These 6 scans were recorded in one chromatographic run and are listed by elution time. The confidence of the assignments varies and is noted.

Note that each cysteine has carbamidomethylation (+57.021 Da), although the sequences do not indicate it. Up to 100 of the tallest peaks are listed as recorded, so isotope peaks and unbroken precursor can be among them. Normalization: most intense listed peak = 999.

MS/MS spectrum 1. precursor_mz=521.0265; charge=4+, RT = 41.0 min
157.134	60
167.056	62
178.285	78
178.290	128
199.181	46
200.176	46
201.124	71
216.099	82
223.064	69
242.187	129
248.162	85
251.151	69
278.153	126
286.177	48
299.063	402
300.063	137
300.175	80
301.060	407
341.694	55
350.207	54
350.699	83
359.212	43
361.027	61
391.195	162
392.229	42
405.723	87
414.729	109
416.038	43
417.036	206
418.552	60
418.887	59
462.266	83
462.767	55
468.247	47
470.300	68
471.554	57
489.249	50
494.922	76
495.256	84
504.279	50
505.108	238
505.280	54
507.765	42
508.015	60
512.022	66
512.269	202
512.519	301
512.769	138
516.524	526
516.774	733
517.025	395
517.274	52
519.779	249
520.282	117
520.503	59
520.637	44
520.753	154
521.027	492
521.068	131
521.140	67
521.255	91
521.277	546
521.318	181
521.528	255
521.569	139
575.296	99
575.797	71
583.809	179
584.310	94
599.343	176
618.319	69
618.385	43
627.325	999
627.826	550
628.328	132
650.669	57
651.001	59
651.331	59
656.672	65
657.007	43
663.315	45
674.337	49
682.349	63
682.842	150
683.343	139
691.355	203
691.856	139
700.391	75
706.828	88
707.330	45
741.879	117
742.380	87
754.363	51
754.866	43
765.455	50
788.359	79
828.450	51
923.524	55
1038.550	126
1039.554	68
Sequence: no peptide assigned

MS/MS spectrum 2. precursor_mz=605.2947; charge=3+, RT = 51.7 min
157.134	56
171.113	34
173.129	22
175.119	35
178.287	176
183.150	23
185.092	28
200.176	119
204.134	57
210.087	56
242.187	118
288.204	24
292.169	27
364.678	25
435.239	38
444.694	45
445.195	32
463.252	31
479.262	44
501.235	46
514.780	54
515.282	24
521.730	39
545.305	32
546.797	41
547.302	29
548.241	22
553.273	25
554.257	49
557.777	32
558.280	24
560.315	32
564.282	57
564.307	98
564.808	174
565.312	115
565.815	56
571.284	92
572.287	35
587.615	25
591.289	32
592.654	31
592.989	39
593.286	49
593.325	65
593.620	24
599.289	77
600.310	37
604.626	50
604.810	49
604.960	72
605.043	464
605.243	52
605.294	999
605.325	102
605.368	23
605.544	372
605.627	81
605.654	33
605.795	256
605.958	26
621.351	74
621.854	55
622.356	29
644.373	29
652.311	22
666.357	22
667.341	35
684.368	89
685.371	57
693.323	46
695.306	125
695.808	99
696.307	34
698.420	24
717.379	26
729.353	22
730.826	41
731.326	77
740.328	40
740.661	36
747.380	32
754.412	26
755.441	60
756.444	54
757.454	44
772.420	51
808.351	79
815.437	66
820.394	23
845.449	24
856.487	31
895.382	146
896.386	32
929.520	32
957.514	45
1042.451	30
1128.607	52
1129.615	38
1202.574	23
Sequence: QKVDLSTFSDEE(+14.02)VM(+15.99)R
Confidence: 45%
Other contenders: QKVDLSTFSDEEVM(+15.99)R(+14.02) [40%]
Fragment assignments under the best match: 175.119 -> y1, 521.730 -> y8++, 564.282 -> y4, 599.289 -> parent-H2O+++, 605.294 -> parent+++, 693.323 -> y5, 754.412 -> b7-H2O, 772.420 -> b7, 808.351 -> y6, 895.382 -> y7, 896.386 -> y7 13C, 1042.451 -> y8

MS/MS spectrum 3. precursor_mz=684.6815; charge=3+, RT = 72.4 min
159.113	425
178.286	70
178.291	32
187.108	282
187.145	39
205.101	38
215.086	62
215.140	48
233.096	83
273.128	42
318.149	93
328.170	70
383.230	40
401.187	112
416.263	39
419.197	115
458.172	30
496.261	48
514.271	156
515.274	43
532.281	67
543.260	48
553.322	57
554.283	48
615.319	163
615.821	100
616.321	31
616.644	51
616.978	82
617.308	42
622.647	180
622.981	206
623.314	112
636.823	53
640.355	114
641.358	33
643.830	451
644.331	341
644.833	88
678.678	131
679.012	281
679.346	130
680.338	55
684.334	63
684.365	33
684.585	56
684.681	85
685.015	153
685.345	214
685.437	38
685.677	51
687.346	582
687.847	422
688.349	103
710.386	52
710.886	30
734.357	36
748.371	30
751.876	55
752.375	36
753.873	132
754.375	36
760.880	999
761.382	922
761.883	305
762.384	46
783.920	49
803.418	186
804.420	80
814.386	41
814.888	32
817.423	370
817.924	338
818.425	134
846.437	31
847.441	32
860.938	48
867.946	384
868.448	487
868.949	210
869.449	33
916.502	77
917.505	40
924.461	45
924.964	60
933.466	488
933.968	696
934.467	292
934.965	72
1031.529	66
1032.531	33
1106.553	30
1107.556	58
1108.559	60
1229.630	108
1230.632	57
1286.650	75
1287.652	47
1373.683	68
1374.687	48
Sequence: SVMTLFSGPTDIYSHQVR(+14.02)
Confidence: 90%
Bond coverage: 13 of 17 | Stretches of unproven order: S1-V2, P9-T10, Q16-R18
Fragment assignments: 159.113 -> a2, 187.108 -> b2, 187.145 -> int. TL-CO, 205.101 -> int. MT-CO, 215.086 -> int. MT-H2O, 215.140 -> int. TL, 233.096 -> int. MT, 318.149 -> b3, 401.187 -> b4-H2O, 416.263 -> y3, 419.197 -> b4, 514.271 -> b5-H2O, 515.274 -> b5-H2O 13C, 532.281 -> b5, 553.322 -> y4, 615.319 -> y10++, 615.821 -> y10++ 13C, 616.321 -> y10++ 13C2, 622.647 -> y16+++, 622.981 -> y16+++ 13C, 623.314 -> y16+++ 13C2, 640.355 -> y5, 641.358 -> y5 13C, 643.830 -> y11++, 644.331 -> y11++ 13C, 644.833 -> y11++ 13C2, 678.678 -> parent-H2O+++, 679.012 -> parent-NH3+++, 679.346 -> parent-NH3+++ 13C, 684.681 -> parent+++, 685.015 -> parent+++ 13C, 685.345 -> parent+++ 13C2, 685.677 -> parent+++ 13C3, 687.346 -> y12++, 687.847 -> y12++ 13C, 688.349 -> y12++ 13C2, 748.371 -> b7-H2O, 751.876 -> y13-H2O++, 752.375 -> y13-H2O++ 13C, 760.880 -> y13++, 761.382 -> y13++ 13C, 761.883 -> y13++ 13C2, 762.384 -> y13++ 13C3, 803.418 -> y6, 804.420 -> y6 13C, 817.423 -> y14++, 817.924 -> y14++ 13C, 818.425 -> y14++ 13C2, 867.946 -> y15++, 868.448 -> y15++ 13C, 868.949 -> y15++ 13C2, 869.449 -> y15++ 13C3, 916.502 -> y7, 917.505 -> y7 13C, 924.461 -> y16-H2O++, 924.964 -> y16-H2O++ 13C, 933.466 -> y16++, 933.968 -> y16++ 13C, 934.467 -> y16++ 13C2, 934.965 -> y16++ 13C3, 1031.529 -> y8, 1032.531 -> y8 13C, 1229.630 -> y10, 1230.632 -> y10 13C, 1286.650 -> y11, 1287.652 -> y11 13C, 1373.683 -> y12, 1374.687 -> y12 13C

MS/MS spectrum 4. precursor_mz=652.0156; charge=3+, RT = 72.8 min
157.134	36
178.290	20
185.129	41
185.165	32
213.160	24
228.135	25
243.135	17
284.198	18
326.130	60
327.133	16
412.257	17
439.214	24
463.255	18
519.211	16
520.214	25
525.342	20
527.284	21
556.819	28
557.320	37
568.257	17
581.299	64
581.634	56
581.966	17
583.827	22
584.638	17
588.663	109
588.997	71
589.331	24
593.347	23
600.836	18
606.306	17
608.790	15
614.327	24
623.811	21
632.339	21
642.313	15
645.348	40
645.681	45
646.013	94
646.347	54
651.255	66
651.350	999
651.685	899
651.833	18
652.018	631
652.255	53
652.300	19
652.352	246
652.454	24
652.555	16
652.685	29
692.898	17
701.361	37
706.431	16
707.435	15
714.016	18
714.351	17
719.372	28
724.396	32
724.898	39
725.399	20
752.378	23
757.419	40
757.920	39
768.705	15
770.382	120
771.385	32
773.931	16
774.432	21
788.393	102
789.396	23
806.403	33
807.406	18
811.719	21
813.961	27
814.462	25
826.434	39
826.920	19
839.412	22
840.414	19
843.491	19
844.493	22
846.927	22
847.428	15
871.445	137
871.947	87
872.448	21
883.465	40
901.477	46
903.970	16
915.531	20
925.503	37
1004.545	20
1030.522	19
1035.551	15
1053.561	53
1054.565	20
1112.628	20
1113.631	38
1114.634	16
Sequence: no confident match

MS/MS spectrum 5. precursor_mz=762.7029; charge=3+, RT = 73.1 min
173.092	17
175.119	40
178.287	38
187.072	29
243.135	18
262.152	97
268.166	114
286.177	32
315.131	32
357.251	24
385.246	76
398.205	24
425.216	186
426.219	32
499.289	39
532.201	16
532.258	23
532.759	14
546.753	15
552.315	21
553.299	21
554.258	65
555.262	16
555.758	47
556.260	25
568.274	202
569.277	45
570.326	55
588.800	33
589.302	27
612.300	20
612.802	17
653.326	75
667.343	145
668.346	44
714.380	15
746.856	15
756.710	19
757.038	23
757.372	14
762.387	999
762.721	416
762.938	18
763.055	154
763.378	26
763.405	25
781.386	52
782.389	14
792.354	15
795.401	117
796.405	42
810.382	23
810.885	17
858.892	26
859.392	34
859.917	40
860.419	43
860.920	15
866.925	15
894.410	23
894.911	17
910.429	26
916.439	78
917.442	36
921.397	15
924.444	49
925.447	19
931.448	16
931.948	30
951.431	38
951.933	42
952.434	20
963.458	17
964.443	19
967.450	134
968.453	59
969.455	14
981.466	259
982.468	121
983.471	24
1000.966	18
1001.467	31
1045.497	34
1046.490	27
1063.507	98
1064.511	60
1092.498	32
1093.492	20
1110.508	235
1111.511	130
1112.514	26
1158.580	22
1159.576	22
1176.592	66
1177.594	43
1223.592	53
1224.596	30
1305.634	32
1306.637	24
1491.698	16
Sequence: ATIVNAGSSDFLEGEQVE(+14.02)YSR
Confidence: 90%
Bond coverage: 17 of 20 | Stretches of unproven order: A1-T2, G7-S8, S9-D10
Fragment assignments: 173.092 -> b2, 175.119 -> y1, 187.072 -> int. EG, 243.135 -> int. LE, 262.152 -> y2, 268.166 -> b3-H2O, 286.177 -> b3, 315.131 -> int. GEQ, 357.251 -> a4, 385.246 -> b4, 398.205 -> y6++, 425.216 -> y3, 426.219 -> y3 13C, 499.289 -> b5, 546.753 -> y9-H2O++, 552.315 -> b6-H2O, 553.299 -> b6-NH3, 555.758 -> y9++, 556.260 -> y9++ 13C, 568.274 -> y4, 569.277 -> y4 13C, 570.326 -> b6, 612.300 -> y10++, 612.802 -> y10++ 13C, 667.343 -> y5, 668.346 -> y5 13C, 714.380 -> b8, 795.401 -> y6, 796.405 -> y6 13C, 858.892 -> y15++, 859.392 -> y15++ 13C, 894.410 -> y16++, 894.911 -> y16++ 13C, 916.439 -> b10, 917.442 -> b10 13C, 924.444 -> y7, 925.447 -> y7 13C, 951.431 -> y17++, 951.933 -> y17++ 13C, 952.434 -> y17++ 13C2, 963.458 -> y8-H2O, 964.443 -> y8-NH3, 981.466 -> y8, 982.468 -> y8 13C, 983.471 -> y8 13C2, 1000.966 -> y18++, 1001.467 -> y18++ 13C, 1045.497 -> b11-H2O, 1063.507 -> b11, 1064.511 -> b11 13C, 1092.498 -> y9-H2O, 1093.492 -> y9-H2O 13C, 1110.508 -> y9, 1111.511 -> y9 13C, 1112.514 -> y9 13C2, 1158.580 -> b12-H2O, 1159.576 -> b12-NH3, 1176.592 -> b12, 1177.594 -> b12 13C, 1223.592 -> y10, 1224.596 -> y10 13C, 1305.634 -> b13, 1306.637 -> b13 13C, 1491.698 -> b15

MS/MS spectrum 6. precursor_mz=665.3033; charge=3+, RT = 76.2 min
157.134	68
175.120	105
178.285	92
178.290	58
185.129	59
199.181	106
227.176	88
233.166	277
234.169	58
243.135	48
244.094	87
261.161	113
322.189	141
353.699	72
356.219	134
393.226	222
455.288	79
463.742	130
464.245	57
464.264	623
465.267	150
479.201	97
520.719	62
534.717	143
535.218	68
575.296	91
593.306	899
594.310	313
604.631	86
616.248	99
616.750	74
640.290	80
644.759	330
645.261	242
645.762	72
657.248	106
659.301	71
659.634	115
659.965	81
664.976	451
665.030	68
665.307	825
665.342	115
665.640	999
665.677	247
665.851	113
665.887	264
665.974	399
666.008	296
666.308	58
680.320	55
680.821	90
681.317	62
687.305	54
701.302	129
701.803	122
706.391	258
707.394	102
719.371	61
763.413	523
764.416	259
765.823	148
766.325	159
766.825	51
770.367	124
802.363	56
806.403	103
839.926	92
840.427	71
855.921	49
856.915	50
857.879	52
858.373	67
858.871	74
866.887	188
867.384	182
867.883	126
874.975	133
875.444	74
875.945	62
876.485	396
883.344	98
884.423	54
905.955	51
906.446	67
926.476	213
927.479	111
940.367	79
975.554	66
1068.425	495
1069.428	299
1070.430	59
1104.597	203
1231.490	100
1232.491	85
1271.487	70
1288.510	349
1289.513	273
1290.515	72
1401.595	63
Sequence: FIEQDPEGQYGLEAAFR and an aluminium ion in place of three protons (+23.958 Da), position not fixed by the fragments
Confidence: 90%
Fragment assignments: 175.120 -> y1, 233.166 -> a2, 234.169 -> a2 13C, 243.135 -> int. IE, 261.161 -> b2, 322.189 -> y2, 353.699 -> y6++, 393.226 -> y3, 463.742 -> y8++, 464.245 -> y8++ 13C, 464.264 -> y4, 465.267 -> y4 13C, 575.296 -> y5-H2O, 593.306 -> y5, 594.310 -> y5 13C, 657.248 -> b5, 659.301 -> parent-H2O+++, 659.634 -> parent-NH3+++, 659.965 -> parent-NH3+++ 13C, 665.307 -> parent+++, 665.640 -> parent+++ 13C, 706.391 -> y6, 707.394 -> y6 13C, 763.413 -> y7, 764.416 -> y7 13C, 858.373 -> y15-H2O++, 858.871 -> y15-H2O++ 13C, 883.344 -> b7, 926.476 -> y8, 927.479 -> y8 13C, 940.367 -> b8, 1068.425 -> b9, 1069.428 -> b9 13C, 1070.430 -> b9 13C2, 1231.490 -> b10, 1232.491 -> b10 13C, 1271.487 -> b11-NH3, 1288.510 -> b11, 1289.513 -> b11 13C, 1290.515 -> b11 13C2, 1401.595 -> b12

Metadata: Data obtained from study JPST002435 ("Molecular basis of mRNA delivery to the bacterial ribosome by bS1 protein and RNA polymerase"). Source species: Escherichia coli. Sample details: fraction: peptide SEC fraction 9. The proteins underwent trypsin digestion. Recorded with HCD fragmentation (instrument: Orbitrap Fusion Lumos).